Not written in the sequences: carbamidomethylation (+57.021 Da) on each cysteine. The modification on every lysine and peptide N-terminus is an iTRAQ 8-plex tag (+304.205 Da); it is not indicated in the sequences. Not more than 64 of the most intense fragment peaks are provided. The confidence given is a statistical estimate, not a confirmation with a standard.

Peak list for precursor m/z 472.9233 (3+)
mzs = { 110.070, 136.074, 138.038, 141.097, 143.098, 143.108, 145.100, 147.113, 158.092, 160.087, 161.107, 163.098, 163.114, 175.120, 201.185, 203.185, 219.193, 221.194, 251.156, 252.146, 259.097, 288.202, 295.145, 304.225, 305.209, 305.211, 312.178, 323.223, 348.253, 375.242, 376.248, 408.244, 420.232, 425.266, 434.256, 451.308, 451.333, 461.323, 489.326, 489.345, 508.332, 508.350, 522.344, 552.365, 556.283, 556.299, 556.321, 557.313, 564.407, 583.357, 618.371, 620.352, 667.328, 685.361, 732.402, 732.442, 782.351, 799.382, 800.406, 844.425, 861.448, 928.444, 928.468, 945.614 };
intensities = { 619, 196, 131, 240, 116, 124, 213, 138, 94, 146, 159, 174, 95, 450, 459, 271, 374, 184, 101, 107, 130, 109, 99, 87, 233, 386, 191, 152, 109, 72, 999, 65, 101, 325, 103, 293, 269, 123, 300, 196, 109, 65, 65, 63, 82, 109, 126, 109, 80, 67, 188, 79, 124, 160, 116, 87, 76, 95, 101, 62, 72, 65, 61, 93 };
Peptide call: ALENEMLHR - 99%
Modifications: only the fixed ones
Theoretical neutral mass: 1415.7498 Da
Precursor mass error: -1.2 ppm
Bond coverage: 7 of 8
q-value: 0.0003
Neutral mass: 1415.748 Da
Order not fixed by the main ion series: N4-E5
Annotated peaks: 110.070 [H immonium], 158.092 [y1-NH3], 175.120 [y1], 305.211 [cleaved tag], 312.178 [y2], 348.253 [a1], 376.248 [b1], 425.266 [y3], 489.326 [b2], 556.299 [y4], 618.371 [b3], 667.328 [y5-H2O], 782.351 [y6-NH3], 799.382 [y6], 844.425 [b5-NH3], 861.448 [b5], 928.444 [y7]

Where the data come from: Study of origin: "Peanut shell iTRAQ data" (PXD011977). The sample analysed here came from Arachis hypogaea. Sample details: run type: fraction series; material: shell; extract: high-pH reversed-phase peptide fraction; itraq channels: mixed treatment conditions. For digestion, trypsin was used. Acquired on TripleTOF 5600.